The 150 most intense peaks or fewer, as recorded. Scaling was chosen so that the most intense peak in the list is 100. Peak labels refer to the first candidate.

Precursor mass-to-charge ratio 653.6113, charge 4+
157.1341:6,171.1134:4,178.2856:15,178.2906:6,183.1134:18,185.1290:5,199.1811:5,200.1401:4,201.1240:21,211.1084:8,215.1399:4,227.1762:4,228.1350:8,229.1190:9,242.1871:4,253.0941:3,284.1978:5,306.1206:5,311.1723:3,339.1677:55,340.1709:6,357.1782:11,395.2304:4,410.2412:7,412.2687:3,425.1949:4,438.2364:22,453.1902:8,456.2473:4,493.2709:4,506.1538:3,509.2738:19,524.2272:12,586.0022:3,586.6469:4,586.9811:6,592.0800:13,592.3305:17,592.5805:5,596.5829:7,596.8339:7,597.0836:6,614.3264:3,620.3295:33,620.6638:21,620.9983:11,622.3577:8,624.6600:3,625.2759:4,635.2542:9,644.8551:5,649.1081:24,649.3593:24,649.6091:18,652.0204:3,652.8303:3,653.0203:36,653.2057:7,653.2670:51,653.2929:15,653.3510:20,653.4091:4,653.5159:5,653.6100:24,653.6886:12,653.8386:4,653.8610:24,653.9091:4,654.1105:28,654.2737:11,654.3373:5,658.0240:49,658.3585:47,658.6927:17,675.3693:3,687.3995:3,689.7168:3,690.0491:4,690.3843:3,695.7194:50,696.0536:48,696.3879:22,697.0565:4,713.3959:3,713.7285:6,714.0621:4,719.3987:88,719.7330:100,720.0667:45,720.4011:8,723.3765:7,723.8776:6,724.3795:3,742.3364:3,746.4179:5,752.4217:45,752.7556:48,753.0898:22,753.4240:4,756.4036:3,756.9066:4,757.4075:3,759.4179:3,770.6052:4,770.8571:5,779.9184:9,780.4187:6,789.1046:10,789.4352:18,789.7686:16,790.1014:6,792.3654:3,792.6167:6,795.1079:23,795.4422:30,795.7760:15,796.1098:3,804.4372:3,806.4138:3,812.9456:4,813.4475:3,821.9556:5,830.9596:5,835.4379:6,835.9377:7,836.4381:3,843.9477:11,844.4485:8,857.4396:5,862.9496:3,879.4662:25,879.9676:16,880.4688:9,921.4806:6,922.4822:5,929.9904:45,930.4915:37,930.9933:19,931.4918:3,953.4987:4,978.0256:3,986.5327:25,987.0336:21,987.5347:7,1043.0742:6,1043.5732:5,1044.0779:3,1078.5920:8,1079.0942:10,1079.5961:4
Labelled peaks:
int(AL-CO) 157.1341
int(VA) 171.1134
int(AL) 185.1290
int(LL-CO) 199.1811
int(VQ-CO) 200.1401
a2 201.1240
b2-H2O 211.1084
int(LT) 215.1399
int(LL) 227.1762
int(VQ) 228.1350
b2 229.1190
int(VAL) 284.1978
b3-H2O 339.1677
b3-H2O isotope 340.1709
b3 357.1782
y3 412.2687
b4-H2O 438.2364
b4 456.2473
b5-H2O 509.2738
y15 3+ 586.6469
y15 3+ isotope 586.9811
y21 4+ 596.5829
y21 4+ isotope 596.8339
y21 4+ 2nd isotope 597.0836
y16 3+ 620.3295
y16 3+ isotope 620.6638
y16 3+ 2nd isotope 620.9983
b6-H2O 622.3577
prec-H2O 4+ 649.1081
prec-NH3 4+ 649.3593
prec-NH3 4+ isotope 649.6091
prec 4+ 653.6100
prec 4+ isotope 653.8610
prec 4+ 2nd isotope 654.1105
y17 3+ 658.0240
y17 3+ isotope 658.3585
y17 3+ 2nd isotope 658.6927
y18 3+ 695.7194
y18 3+ isotope 696.0536
y18 3+ 2nd isotope 696.3879
y19 3+ 719.3987
y19 3+ isotope 719.7330
y19 3+ 2nd isotope 720.0667
y19 3+ 3rd isotope 720.4011
y12 2+ 723.3765
y12 2+ isotope 723.8776
y12 2+ 2nd isotope 724.3795
y20 3+ 752.4217
y20 3+ isotope 752.7556
y20 3+ 2nd isotope 753.0898
y20 3+ 3rd isotope 753.4240
y6 759.4179
y13 2+ 779.9184
y13 2+ isotope 780.4187
y21 3+ 795.1079
y21 3+ isotope 795.4422
y21 3+ 2nd isotope 795.7760
y21 3+ 3rd isotope 796.1098
y14-NH3 2+ 835.4379
y14-NH3 2+ isotope 835.9377
y14-NH3 2+ 2nd isotope 836.4381
y14 2+ 843.9477
y14 2+ isotope 844.4485
y15 2+ 879.4662
y15 2+ isotope 879.9676
y15 2+ 2nd isotope 880.4688
y16-NH3 2+ 921.4806
y16 2+ 929.9904
y16 2+ isotope 930.4915
y16 2+ 2nd isotope 930.9933
y16 2+ 3rd isotope 931.4918
y8 953.4987
y17 2+ 986.5327
y17 2+ isotope 987.0336
y17 2+ 2nd isotope 987.5347
y18 2+ 1043.0742
y18 2+ isotope 1043.5732
y18 2+ 2nd isotope 1044.0779
y19 2+ 1078.5920
y19 2+ isotope 1079.0942
y19 2+ 2nd isotope 1079.5961
Assignment: EVQVALLTAQINHLQGHFAEHKK
ID confidence: 0.99
PTMs: none; Formula: C117H187N35O33; Theoretical neutral mass: 2610.4031 Da; Error: +5.0 ppm; From protein: Small ribosomal subunit protein uS15 (rpsO, Q8X9M2); Protein positions: 26-48; Measured neutral mass: 2610.416 Da; Specificity: one end was not made by the enzyme

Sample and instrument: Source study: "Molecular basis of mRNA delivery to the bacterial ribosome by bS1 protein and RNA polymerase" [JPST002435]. The analysed material came from Escherichia coli. Recorded for this sample: fraction: peptide SEC fraction 6. Digested with trypsin. Fragmentation was carried out by HCD, with Orbitrap Fusion Lumos as the instrument.